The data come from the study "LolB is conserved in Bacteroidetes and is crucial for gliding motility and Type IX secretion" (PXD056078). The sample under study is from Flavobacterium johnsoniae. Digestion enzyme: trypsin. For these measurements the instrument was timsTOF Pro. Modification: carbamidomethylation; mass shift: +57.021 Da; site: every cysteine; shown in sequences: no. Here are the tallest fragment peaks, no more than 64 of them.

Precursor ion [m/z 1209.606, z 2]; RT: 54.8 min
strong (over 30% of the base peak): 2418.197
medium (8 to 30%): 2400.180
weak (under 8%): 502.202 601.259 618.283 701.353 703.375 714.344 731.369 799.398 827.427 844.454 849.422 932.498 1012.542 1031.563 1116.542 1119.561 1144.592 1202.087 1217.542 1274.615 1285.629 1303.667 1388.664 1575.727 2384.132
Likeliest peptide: QFQDVLLSVNGTPGNFYDYLK, probability 90%
Mods: none | Formula: C112H164N26O34 | Calculated mass: 2417.1903 Da | Share of listed intensity explained: 76% | Bond coverage: 7 of 20 | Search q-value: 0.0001 | Protein: Quinol:cytochrome c oxidoreductase iron-sulfur protein (SAMN05444388_101280, A0A1M5G6W1) | Organism: Flavobacterium johnsoniae | Neutral mass: 2417.197 Da | Stretches of unproven order: Q1-V5, S8-V9, G11-T12, P13-F16, Y17-K21
Matched peaks: y5+ 701.353, y9+ 1116.542, y11+ 1274.615, y12+ 1388.664, b5+ 618.283, b6+ 731.369, b7+ 844.454, b10+ 1144.592, b4-NH3+ 502.202, b5-NH3+ 601.259, b6-NH3+ 714.344, b7-NH3+ 827.427, b9-H2O+ 1012.542, b12-NH3+ 1285.629, a6+ 703.375, p+ 2418.197